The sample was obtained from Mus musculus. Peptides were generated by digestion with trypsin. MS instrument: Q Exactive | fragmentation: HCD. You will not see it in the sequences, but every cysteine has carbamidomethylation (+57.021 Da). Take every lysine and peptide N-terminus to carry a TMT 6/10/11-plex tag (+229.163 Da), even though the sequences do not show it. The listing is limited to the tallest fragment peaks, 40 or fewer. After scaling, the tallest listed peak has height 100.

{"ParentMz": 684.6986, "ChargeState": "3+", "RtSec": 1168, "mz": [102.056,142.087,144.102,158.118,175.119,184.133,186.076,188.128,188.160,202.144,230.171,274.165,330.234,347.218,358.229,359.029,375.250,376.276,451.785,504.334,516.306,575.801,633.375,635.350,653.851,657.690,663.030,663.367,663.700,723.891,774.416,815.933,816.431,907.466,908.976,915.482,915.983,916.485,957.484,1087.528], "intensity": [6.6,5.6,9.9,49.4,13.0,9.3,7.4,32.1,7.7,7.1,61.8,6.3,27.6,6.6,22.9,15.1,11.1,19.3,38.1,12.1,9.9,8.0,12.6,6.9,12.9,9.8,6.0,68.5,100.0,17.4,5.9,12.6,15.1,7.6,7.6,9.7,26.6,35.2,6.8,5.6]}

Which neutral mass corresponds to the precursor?
2051.074 Da, the result of (m/z minus 1.00728) times 3.

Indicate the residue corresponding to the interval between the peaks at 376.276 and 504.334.
They sit 128.058 apart, and that matches glutamine (Q) (residue mass 128.059).

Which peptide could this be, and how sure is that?
QM(+15.99)TTQGEELREQK (prob. 99%)

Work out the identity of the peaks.
- E immonium, 102.056
- tag ion, 230.171
- a1+, 330.234
- b1+, 358.229
- y1+, 376.276
- y5++, 451.785
- y2+, 504.334
- y6++, 516.306
- y3+, 633.375
- parent-CH4SO+++, 663.367
- parent-CH4SO+++ 13C, 663.700
- y10++, 723.891
- y11++, 774.416
- b7-CH4SO+, 957.484

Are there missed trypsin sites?
After R10; 1 in total.

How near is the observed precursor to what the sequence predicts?
theoretical_mz=684.6980; error=+0.8 ppm.